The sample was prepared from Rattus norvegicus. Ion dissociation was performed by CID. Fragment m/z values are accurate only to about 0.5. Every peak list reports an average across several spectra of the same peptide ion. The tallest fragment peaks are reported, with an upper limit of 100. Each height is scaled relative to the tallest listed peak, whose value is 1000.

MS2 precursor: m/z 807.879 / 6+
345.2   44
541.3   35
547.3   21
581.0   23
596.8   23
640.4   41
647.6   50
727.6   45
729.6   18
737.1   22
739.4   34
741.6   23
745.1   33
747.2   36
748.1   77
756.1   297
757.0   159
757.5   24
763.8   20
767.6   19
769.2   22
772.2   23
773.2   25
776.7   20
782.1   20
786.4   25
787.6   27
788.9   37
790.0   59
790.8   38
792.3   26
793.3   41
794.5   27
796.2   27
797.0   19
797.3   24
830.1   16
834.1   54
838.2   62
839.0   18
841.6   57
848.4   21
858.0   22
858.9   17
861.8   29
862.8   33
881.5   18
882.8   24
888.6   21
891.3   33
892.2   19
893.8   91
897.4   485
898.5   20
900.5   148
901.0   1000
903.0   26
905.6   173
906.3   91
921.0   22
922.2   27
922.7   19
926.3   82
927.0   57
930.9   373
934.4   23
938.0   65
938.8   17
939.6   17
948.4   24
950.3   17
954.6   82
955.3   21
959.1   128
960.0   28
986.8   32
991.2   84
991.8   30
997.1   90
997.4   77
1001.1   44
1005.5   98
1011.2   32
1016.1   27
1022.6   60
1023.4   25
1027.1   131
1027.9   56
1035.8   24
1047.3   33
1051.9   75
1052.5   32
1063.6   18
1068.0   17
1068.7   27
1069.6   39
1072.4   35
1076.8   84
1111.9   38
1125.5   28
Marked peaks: 345.2 b4, 541.3 b6, 640.4 b7, 739.4 b8, 756.1 y14(2+), 897.4 y24(3+), 959.1 b28(3+), 997.1 b29(3+)
Assignment: ASGEPVVVSGQITGLTEGEHGFHVHQYGDNTQGC(+57.02)TTAGPHFNPHSK
Conf.: probable
Modified residues: carbamidomethylation on C34
Chemical formula: C208H309N63O70S
Calculated monoisotopic mass: 4841.2277 Da
Share of listed intensity explained: 19%
Protein's organism: Rattus norvegicus
Residues whose order the peaks leave open: A1-E4, P5-V6, S9-F22, H23-G28, N30-Q32, G33-K46